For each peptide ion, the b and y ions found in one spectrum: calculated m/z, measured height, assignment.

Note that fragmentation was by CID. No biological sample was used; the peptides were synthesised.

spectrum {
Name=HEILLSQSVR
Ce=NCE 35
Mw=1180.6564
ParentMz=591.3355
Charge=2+
* 175.1190=2 y1+
* 267.1088=35 b2+
* 274.1874=2 y2+
* 361.2194=5 y3+
* 380.1928=17 b3+
* 458.2847=1 y8++
* 489.2780=5 y4+
* 493.2769=17 b4+
* 576.3100=33 y5+
* 606.3610=10 b5+
* 689.3940=35 y6+
* 693.3930=3 b6+
* 802.4781=57 y7+
* 821.4516=3 b7+
* 908.4836=3 b8+
* 915.5622=100 y8+
* 1007.5520=5 b9+
* 1044.6047=33 y9+
}

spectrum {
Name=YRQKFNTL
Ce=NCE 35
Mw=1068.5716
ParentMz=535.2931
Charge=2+
* 233.1496=31 y2+
* 311.6816=3 y5++
* 320.1717=41 b2+
* 347.1925=8 y3+
* 362.2005=10 b5++
* 419.2219=33 b6++
* 448.2303=79 b3+
* 453.7614=13 y7++
* 469.7458=85 b7++
* 494.2609=23 y4+
* 576.3253=100 b4+
* 622.3559=8 y5+
* 723.3937=62 b5+
* 750.4145=15 y6+
* 837.4366=56 b6+
}

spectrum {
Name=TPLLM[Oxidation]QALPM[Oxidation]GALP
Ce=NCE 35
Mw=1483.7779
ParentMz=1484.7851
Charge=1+
* 601.3014=8 y6+
* 700.3698=1 b6+
* 771.4069=3 b7+
* 884.4910=23 b8+
* 913.4811=1 y9+
* 981.5438=7 b9+
* 1128.5792=2 b10+
* 1185.6006=1 b11+
* 1256.6377=17 b12+
* 1369.7218=100 b13+
}

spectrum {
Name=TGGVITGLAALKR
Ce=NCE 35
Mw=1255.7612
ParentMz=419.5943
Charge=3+
* 159.0764=10 b2+
* 175.1190=1 y1+
* 216.0979=10 b3+
* 244.1712=1 y4++
* 279.6897=2 y5++
* 303.2139=2 y2+
* 315.1663=18 b4+
* 336.2318=4 y6++
* 364.7425=7 y7++
* 428.2504=2 b5+
* 471.8084=100 y9++
* 487.3351=5 y4+
* 521.3426=27 y10++
* 529.2980=4 b6+
* 541.8320=1 b12++
* 549.8533=85 y11++
* 558.3722=7 y5+
* 578.3641=55 y12++
* 728.4777=2 y7+
}

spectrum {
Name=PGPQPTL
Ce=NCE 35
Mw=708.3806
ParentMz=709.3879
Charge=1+
* 233.1496=2 y2+
* 252.1343=1 b3+
* 330.2024=34 y3+
* 380.1928=100 b4+
* 458.2609=2 y4+
* 477.2456=6 b5+
* 555.3137=41 y5+
* 578.2933=16 b6+
* 612.3351=12 y6+
}

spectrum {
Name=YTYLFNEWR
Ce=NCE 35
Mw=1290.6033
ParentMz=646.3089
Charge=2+
* 265.1183=16 b2+
* 361.1983=16 y2+
* 428.1816=15 b3+
* 490.2408=12 y3+
* 514.2534=33 y7++
* 541.2657=25 b4+
* 564.7773=4 y8++
* 604.2838=47 y4+
* 688.3341=13 b5+
* 751.3522=100 y5+
* 802.3770=4 b6+
* 864.4363=42 y6+
* 931.4196=5 b7+
* 1027.4996=70 y7+
* 1117.4989=3 b8+
* 1128.5472=4 y8+
}

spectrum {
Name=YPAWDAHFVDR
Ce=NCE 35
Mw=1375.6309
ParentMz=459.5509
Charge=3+
* 175.1190=4 y1+
* 261.1234=13 b2+
* 290.1459=3 y2+
* 332.1605=4 b3+
* 337.1745=6 y5++
* 372.6930=100 y6++
* 389.2143=8 y3+
* 421.1850=14 b7++
* 430.2065=11 y7++
* 494.7192=4 b8++
* 523.2462=24 y8++
* 536.2827=21 y4+
* 558.7647=83 y9++
* 601.7669=7 b10++
* 607.2911=69 y10++
* 633.2667=37 b5+
* 673.3416=1 y5+
* 704.3038=3 b6+
* 744.3787=1 y6+
* 841.3628=1 b7+
}